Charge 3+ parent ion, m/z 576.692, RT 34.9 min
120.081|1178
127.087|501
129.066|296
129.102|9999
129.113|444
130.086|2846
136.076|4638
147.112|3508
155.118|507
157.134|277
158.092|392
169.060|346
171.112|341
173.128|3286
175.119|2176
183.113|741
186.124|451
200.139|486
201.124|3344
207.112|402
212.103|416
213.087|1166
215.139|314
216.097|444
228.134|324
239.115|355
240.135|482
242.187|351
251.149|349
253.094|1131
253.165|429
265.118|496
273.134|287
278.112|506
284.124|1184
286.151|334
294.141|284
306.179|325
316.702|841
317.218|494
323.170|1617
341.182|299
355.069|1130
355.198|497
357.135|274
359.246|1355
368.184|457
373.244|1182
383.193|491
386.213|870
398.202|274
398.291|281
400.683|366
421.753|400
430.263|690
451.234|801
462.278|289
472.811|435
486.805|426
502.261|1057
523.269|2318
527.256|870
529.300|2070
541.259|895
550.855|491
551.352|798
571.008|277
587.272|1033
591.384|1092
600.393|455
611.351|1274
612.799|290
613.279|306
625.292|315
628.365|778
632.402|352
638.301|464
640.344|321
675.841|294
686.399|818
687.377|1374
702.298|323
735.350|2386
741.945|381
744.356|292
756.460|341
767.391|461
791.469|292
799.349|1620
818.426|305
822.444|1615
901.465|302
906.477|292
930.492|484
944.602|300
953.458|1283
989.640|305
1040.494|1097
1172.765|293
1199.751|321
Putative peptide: LRKPHLNIKVPDAVK
Match confidence: 0.99
Modifications: none
Intensity explained: 36%
Bond coverage: 10 of 14
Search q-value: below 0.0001
Protein: Transglutaminase-like domain-containing protein (DPMN_169876, A0A9D4DXB5)
Location: 672-686
Species: Dreissena polymorpha
Neutral mass: 1727.054 Da
Residues the ladder does not order: L1-K3, P4-H5, P11-D12
Peak assignments: 127.087 [b2-NH3++] | 129.102 [y1-H2O] | 129.113 [immonium R] | 130.086 [y1-NH3] | 147.112 [y1] | 253.165 [b2-NH3] | 284.124 [internal-PDA] | 306.179 [y6-NH3++] | 316.702 [b5++] | 317.218 [y3] | 373.244 [b6++] | 383.193 [internal-VPDA] | 398.291 [b3] | 421.753 [b7-NH3++] | 430.263 [b7++] | 486.805 [b8++] | 529.300 [y5] | 550.855 [b9++] | 571.008 [parent-NH3+++] | 591.384 [b10-H2O++] | 600.393 [b10++] | 611.351 [y6-NH3] | 628.365 [y6] | 632.402 [b5] | 741.945 [b13++] | 756.460 [y7] | 791.469 [b14++] | 1199.751 [b10]

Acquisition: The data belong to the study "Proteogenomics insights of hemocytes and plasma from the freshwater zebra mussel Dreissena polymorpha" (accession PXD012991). Taxonomy: Dreissena polymorpha. Proteolysis was carried out with trypsin. Acquired on Q Exactive.